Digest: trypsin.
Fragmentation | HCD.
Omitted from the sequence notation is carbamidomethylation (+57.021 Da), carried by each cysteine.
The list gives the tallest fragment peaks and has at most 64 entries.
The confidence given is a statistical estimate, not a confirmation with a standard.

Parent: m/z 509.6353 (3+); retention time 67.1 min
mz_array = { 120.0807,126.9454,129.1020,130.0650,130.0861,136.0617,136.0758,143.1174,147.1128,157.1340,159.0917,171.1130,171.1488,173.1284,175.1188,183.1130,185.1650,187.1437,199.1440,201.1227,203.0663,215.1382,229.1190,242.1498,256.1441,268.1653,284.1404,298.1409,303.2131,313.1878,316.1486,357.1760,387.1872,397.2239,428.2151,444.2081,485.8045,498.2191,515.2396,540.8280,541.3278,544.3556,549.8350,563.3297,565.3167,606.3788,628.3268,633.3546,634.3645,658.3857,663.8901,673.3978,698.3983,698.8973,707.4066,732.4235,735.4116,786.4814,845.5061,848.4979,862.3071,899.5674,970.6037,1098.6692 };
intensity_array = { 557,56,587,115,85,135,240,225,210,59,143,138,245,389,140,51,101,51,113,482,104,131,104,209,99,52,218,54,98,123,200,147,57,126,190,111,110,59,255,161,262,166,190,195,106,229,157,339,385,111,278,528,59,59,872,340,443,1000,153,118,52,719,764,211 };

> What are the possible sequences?
#1 ISDLQAIIEQLRK (0.99)

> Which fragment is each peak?
147.11 (y1), 303.21 (y2), 544.36 (y4), 673.40 (y5), 786.48 (y6), 899.57 (y7), 970.60 (y8), 485.80 (y8^2+), 1098.67 (y9), 549.84 (y9^2+), 606.38 (y10^2+), 663.89 (y11^2+), 707.41 (y12^2+), 201.12 (b2), 316.15 (b3), 628.33 (b6), 129.10 (y1-H2O), 130.09 (y1-NH3), 540.83 (y9-H2O^2+), 698.40 (y12-H2O^2+), 698.90 (y12-NH3^2+), 183.11 (b2-H2O), 298.14 (b3-H2O), 173.13 (a2), 203.07 (internal SD), 229.12 (internal DL), 242.15 (internal LQ), 313.19 (internal LQA), 357.18 (internal DLQ), 428.22 (internal DLQA), 444.21 (internal SDLQ)

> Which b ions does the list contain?
b2, b3 and b6.